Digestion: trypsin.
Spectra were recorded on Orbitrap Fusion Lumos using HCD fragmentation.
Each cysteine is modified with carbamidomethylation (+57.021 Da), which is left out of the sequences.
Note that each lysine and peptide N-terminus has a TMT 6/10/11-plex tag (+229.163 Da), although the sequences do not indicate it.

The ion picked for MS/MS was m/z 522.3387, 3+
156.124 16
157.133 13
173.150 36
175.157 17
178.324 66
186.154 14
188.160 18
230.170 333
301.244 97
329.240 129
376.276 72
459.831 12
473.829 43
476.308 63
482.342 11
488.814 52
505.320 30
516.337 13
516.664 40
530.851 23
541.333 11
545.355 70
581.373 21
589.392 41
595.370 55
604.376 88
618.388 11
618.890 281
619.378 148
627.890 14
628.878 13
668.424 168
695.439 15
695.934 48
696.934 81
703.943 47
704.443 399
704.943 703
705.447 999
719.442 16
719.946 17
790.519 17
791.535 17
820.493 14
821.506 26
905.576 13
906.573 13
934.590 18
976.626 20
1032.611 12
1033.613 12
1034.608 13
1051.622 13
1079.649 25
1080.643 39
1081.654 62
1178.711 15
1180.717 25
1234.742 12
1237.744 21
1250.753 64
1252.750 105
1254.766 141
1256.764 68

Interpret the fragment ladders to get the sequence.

A neutral mass of 1563.994 Da follows from the precursor at m/z 522.3387 with charge 3+.

For the y series, read from the C-terminus and start from water plus a proton (19.018):
y1 376.276: +357.258 = K(+229.16)
y2 505.320: +129.044 = E
y4 976.626: +471.306 = possibly K(+229.16) + N (order not shown)
Subtract the last y ion from the whole peptide (MH+): 588.38 = an open gap

Stepping through the b ions from the N-terminus, beginning from a proton (1.007):
b1 329.240: +328.233 = V with the terminal +229.16
b2 476.308: +147.068 = F
b3 589.392: +113.084 = L/I

From these steps alone: VFL<471.306>EK. Leu and Ile weigh the same, so both are written L.

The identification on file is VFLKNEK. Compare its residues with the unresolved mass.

K(tmt)N weighs 471.301, for the gap of 471.306.
Peptide mass: 1563.996 Da (calculated).

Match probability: 99%
Assigned peaks:
ion	m/z
intact tag	230.17
y6^2+	618.89
b1	329.24
a1	301.24
y1	376.28
y5^2+	545.36
b2	476.31
b6^2+	595.37
y4^2+	488.81
b4^2+	473.83
b3	589.39
parent-NH3^3+	516.66
y2	505.32
b5^2+	530.85
y4	976.63
parent-H2O^3+	516.34